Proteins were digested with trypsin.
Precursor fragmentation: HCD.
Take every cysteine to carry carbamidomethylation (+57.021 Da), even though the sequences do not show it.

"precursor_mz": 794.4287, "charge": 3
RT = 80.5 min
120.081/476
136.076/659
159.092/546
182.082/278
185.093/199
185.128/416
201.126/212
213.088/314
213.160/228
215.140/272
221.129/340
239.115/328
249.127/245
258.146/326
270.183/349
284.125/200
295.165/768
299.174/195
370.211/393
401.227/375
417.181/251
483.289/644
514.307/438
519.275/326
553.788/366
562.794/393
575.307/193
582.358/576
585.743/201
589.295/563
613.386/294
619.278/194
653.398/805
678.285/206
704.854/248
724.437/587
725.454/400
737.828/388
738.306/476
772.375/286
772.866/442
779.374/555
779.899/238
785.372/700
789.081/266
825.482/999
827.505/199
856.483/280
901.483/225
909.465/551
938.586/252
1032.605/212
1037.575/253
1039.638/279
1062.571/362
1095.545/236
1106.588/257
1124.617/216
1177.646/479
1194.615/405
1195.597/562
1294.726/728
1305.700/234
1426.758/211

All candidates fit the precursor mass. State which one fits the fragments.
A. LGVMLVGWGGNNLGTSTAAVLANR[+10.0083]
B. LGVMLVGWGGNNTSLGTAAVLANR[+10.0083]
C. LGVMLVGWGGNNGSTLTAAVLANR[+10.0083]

Select C (LGVMLVGWGGNNGSTLTAAVLANR[+10.0083]).

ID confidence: 0.99
Explained peaks: 185.128 = y1 +R[+10.0083], 299.174 = y2 +N, 370.211 = y3 +A, 483.289 = y4 +L, 582.358 = y5 +V, 653.398 = y6 +A, 724.437 = y7 +A, 825.482 = y8 +T, 938.586 = y9 +L, 1039.638 = y10 +T, 270.183 = b3 +LGV, 401.227 = b4 +M, 514.307 = b5 +L, 613.386 = b6 +V, 856.483 = b8 +GW, 159.092 = imm(W)